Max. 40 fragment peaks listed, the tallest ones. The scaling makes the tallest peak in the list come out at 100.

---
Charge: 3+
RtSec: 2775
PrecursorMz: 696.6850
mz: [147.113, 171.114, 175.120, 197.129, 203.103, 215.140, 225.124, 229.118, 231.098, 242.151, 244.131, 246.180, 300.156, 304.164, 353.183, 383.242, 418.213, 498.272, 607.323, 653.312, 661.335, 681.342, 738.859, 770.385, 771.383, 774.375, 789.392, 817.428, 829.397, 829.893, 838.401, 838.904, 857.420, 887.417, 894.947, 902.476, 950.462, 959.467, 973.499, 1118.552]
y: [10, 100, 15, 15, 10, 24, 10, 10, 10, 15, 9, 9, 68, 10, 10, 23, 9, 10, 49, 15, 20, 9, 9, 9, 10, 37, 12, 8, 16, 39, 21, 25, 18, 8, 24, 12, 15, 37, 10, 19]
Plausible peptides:
- AVEIQADDKSELQYDHVK (99%)
Molecular formula: C90H142N24O33
Calculated mass: 2087.0171 Da
Mass error: +7.7 ppm
Share of listed intensity explained: 71%
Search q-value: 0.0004
Protein match: Coactosin-like protein (NEMVEDRAFT_v1g170922, A7SI89)
Protein's organism: Nematostella vectensis
Cleavage: one end was not made by the enzyme
Order not shown by the fragments: A1-V2, D8-K9, S10-E11
Ion assignments: b2 (171.114), b3 (300.156), y14-NH3 2+ (829.893), y16 2+ (959.467), y13 2+ (774.375), y14 2+ M+1 (838.904), y15 2+ (894.947), y3 (383.242), y14 2+ (838.401), y5 (661.335), y9 (1118.552), y14-H2O 2+ (829.397), y16-H2O 2+ (950.462), internal IQ (242.151), y6 (789.392), y7 (902.476), y1 (147.113), y4 (498.272), internal VE (229.118), y6-H2O (771.383), internal DK (244.131), y12 2+ (738.859), y2 (246.180), y11 2+ (681.342)

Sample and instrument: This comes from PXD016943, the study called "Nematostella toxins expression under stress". The analysed material came from Nematostella vectensis. The study asks how abiotic stress affects venom (toxin) production in the sea anemone Nematostella vectensis from populations along a latitudinal cline. For proteomics, female polyps from a Massachusetts and a North Carolina population were exposed to a combined stress (heat, salinity, UV) or kept at control conditions, and their proteomes were compared by label-free quantification, with control and stress samples run in pairs and technical triplicates. The sample: material: whole polyps (3 females pooled); strain: North Carolina population; treatment: control (20 °C, normal conditions). The proteins were cleaved with trypsin. Fragmentation by HCD; spectra measured on Q Exactive.